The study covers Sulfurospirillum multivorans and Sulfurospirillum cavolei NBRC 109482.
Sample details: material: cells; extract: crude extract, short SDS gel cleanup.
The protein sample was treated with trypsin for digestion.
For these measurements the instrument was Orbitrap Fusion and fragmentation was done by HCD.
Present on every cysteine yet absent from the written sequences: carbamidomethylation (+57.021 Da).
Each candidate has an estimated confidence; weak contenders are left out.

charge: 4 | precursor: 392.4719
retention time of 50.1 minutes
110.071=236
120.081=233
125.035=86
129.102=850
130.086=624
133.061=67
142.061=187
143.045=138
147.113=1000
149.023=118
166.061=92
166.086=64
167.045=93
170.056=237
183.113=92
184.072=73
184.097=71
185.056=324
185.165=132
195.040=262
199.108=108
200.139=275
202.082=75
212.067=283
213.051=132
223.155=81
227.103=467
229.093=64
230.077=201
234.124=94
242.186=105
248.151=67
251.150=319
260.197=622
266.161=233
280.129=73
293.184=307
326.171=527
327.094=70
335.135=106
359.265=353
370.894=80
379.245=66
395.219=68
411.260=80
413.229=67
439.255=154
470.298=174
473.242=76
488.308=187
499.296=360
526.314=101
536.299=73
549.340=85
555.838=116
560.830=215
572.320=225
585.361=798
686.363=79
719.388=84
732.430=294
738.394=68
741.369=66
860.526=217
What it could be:
- DNNILHKFPEVIK 99%
Elemental formula: C72H115N19O20
Monoisotopic mass: 1565.8566 Da
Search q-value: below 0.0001
Residues the ladder does not order: D1-N2, N3-I4
Explained peaks: 147.113 y(1), 260.197 y(2), 359.265 y(3), 488.308 y(4), 585.361 y(5), 293.184 y(5)++, 732.430 y(6), 860.526 y(7), 499.296 y(8)++, 555.838 y(9)++, 370.894 y(9)+++, 230.077 b(2), 129.102 y(1)-H2O, 130.086 y(1)-NH3, 242.186 y(2)-H2O, 470.298 y(4)-H2O, 212.067 b(2)-H2O, 213.051 b(2)-NH3, 327.094 b(3)-NH3, 202.082 a(2), 199.108 PE-CO internal, 223.155 LH-CO internal, 227.103 PE internal, 229.093 NN internal, 251.150 LH internal, 266.161 HK internal, 326.171 PEV internal, 379.245 LHK internal, 413.229 HKF internal, 439.255 PEVI internal, 473.242 FPEV internal, 526.314 LHKF internal, 110.071 H immonium, 120.081 F immonium